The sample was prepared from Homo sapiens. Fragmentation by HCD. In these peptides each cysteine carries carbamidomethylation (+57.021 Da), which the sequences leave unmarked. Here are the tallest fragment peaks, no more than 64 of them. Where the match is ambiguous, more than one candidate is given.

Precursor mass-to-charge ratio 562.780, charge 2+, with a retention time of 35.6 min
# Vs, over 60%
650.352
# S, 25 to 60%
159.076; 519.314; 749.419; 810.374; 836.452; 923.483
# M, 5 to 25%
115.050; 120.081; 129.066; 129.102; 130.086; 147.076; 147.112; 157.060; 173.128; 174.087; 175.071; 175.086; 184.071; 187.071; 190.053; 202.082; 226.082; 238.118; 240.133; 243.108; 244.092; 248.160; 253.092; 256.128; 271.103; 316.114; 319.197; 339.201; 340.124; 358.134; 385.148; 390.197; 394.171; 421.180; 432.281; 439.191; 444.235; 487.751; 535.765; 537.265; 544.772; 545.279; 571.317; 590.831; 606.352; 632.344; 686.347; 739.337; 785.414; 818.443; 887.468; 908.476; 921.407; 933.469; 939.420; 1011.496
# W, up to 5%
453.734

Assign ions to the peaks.
b_2 = 115.05, y_1-H2O = 129.10, y_1-NH3 = 130.09, internal SS-CO = 147.08, y_1 = 147.11, internal SS-H2O = 157.06, a_3 = 174.09, internal SS = 175.07, b_3-H2O = 184.07, b_3 = 202.08, y_2 = 248.16, b_4-H2O = 271.10, y_3 = 319.20, b_5-H2O = 358.13, y_4 = 432.28, y_9-NH3²⁺ = 453.73, y_5 = 519.31, y_6-H2O = 632.34, y_6 = 650.35, y_7 = 749.42, y_8-H2O = 818.44, y_8 = 836.45, y_9 = 923.48

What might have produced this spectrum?
GGSSSVMSLATK (90%)

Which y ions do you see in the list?
y1, y2, y3, y4, y5, y6, y7, y8 and y9.

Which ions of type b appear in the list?
b2 and b3.